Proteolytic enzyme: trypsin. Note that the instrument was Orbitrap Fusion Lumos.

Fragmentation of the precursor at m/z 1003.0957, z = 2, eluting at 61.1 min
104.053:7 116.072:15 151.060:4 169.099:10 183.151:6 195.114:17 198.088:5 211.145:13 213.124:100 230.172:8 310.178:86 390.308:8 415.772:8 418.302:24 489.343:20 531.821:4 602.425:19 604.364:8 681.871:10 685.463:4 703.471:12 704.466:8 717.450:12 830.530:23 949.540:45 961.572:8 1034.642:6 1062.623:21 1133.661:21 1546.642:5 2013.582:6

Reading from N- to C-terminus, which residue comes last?
Proline (P)

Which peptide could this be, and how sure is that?
(tmtpro)-IALTMDLAPLLPAAPPP - 99%

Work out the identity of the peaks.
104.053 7 immonium M
116.072 15 y(1)
151.060 4 unassigned
169.099 10 internal AP
183.151 6 internal PL-CO
195.114 17 y(2)-H2O
198.088 5 unassigned
211.145 13 internal PL
213.124 100 y(2)
230.172 8 unassigned
310.178 86 y(3)
390.308 8 a(1)
415.772 8 unassigned
418.302 24 b(1)
489.343 20 b(2)
531.821 4 unassigned
602.425 19 b(3)
604.364 8 unassigned
681.871 10 unassigned
685.463 4 b(4)-H2O
703.471 12 b(4)
704.466 8 unassigned
717.450 12 unassigned
830.530 23 unassigned
949.540 45 b(6)
961.572 8 unassigned
1034.642 6 unassigned
1062.623 21 b(7)
1133.661 21 b(8)
1546.642 5 unassigned
2013.582 6 unassigned

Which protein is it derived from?
UPF0598 protein C8orf82 homolog (Q8VE95), residues 202 to 218.